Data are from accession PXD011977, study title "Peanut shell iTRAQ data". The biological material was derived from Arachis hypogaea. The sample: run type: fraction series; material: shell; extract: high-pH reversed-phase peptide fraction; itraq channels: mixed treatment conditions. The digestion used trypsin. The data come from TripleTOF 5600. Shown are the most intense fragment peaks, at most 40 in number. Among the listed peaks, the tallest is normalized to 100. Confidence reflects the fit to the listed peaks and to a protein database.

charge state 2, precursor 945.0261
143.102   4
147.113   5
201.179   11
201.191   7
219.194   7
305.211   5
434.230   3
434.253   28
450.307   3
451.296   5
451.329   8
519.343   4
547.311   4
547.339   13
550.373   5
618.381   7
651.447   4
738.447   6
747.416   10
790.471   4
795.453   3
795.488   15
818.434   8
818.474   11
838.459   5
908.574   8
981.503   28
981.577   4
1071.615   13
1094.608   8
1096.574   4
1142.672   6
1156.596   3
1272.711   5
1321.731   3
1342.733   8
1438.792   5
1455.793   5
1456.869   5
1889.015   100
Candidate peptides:
- (itraq8)-EIAEAYLGSTVK(itraq8) (prob. 0.99)
Modified residues: an iTRAQ 8-plex tag on the N-terminus and an iTRAQ 8-plex tag on K12 | Molecular formula: C71[13C]14H141N19[15N]2O26 | Cleavages seen: 9 of 11 | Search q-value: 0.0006 | Residues whose order the peaks leave open: G8-S9, T10-V11
What each peak is: [(981.50, "b6+"), (434.25, "b1+"), (795.49, "y5+"), (1071.62, "y7+"), (547.34, "b2+"), (747.42, "b4+"), (1094.61, "b7+"), (908.57, "y6+"), (1342.73, "y10+"), (618.38, "b3+"), (1142.67, "y8+"), (305.21, "intact tag"), (1438.79, "b11+"), (519.34, "a2+"), (651.45, "y3+")]